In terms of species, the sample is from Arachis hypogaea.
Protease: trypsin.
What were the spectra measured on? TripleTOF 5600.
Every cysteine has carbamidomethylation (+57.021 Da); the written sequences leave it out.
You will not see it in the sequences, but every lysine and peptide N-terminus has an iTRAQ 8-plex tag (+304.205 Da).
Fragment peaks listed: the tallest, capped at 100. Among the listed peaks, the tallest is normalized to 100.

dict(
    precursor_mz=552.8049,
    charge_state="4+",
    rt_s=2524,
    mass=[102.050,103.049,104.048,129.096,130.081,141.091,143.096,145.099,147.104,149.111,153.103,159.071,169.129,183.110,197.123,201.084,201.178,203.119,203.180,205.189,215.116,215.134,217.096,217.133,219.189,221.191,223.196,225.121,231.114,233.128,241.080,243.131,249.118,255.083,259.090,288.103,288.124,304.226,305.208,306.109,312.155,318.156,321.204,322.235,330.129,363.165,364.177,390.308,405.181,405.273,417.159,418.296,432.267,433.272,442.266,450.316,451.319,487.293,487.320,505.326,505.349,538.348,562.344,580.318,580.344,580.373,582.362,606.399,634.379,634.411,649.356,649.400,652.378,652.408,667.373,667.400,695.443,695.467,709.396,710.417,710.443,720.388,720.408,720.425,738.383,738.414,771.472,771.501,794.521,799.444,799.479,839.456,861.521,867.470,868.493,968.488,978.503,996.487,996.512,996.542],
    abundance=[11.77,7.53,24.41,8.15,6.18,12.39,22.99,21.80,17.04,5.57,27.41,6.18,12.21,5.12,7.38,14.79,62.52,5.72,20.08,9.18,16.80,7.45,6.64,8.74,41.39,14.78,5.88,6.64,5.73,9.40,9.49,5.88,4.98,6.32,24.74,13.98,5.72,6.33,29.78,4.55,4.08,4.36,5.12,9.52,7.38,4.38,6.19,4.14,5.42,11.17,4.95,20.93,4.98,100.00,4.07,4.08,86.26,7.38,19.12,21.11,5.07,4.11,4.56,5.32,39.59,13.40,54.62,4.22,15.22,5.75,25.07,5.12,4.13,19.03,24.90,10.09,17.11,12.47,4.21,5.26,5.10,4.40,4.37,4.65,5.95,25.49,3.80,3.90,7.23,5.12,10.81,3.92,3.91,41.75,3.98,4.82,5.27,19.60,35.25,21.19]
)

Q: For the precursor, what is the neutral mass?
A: 2207.190 Da, i.e. (m/z − 1.00728) × 4.

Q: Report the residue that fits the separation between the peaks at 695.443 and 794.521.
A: Observed 99.078, residue mass 99.068, matched to valine (V).

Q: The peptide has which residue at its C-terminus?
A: Residue: lysine (K).

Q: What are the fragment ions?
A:
330.13	int(AEE)
405.18	int(SSMV)
405.27	a1
433.27	b1
451.32	y1
580.34	b2
582.36	y2
649.36	b3-H2O
667.37	b3
695.44	y3
710.42	a4
720.41	b4-H2O
738.41	b4
794.52	y4
996.49	b6

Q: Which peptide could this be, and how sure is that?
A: QFSAEEISSMVLMK, 0.99

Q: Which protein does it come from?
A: Heat shock cognate 70 kDa protein (Ahy_B03g068396, A0A445A9Y6), residues 125 to 138 (not unique: other genes encoding it, 1).